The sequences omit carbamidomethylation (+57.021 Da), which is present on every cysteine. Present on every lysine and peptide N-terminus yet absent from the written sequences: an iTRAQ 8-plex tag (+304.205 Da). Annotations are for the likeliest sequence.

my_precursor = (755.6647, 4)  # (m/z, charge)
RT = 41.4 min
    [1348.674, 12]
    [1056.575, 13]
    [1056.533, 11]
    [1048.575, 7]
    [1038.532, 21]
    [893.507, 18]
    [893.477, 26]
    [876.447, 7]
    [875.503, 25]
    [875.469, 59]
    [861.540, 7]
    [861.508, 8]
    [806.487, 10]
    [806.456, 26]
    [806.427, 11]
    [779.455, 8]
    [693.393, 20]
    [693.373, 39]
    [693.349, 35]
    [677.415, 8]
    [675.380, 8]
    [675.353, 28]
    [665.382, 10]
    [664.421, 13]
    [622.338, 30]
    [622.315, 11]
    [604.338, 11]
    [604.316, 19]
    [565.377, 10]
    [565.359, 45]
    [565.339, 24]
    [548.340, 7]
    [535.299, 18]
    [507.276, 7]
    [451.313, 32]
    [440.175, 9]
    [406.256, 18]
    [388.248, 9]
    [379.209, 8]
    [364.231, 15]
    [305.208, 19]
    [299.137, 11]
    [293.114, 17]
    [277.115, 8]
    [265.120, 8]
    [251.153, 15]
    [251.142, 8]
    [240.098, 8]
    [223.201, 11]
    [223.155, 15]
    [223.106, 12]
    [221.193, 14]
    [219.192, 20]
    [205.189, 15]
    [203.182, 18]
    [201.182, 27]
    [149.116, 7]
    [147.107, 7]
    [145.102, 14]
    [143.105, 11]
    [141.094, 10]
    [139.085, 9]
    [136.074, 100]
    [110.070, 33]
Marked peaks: 451.313 y1 +K; 565.359 y2 +N; 664.421 y3 +V; 406.256 b1 +T; 535.299 b2 +E; 622.338 b3 +S; 693.373 b4 +A; 806.456 b5 +L; 893.477 b6 +S; 1056.533 b7 +Y; 1348.674 b9 +YE; 548.340 y2-NH3; 604.316 b3-H2O; 675.353 b4-H2O; 875.469 b6-H2O; 1038.532 b7-H2O; 277.115 int. EF; 364.231 int. LLH; 379.209 int. HIQ; 440.175 int. YEF; 110.070 immonium H; 136.074 immonium Y; 305.208 cleaved tag
Best candidate: TESALSYYEFLLHIQQQVNK
Match confidence: 99%
Mods: only the fixed ones
Monoisotopic mass: 3018.6276 Da
Mass error: +0.7 ppm
Intensity explained: 53%
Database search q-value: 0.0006
Protein's organism: Felis catus
Precursor neutral mass: 3018.630 Da
Residues whose order the peaks leave open: Y8-E9, F10-Q17

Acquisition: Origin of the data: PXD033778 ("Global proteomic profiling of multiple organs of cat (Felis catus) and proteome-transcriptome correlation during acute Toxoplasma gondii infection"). Taxonomy: Felis catus. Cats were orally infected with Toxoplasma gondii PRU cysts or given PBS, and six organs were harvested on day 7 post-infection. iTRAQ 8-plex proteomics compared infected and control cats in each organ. Conditions of this sample: time: 7 days post-infection. The proteins underwent trypsin digestion. Note that the instrument was TripleTOF 5600.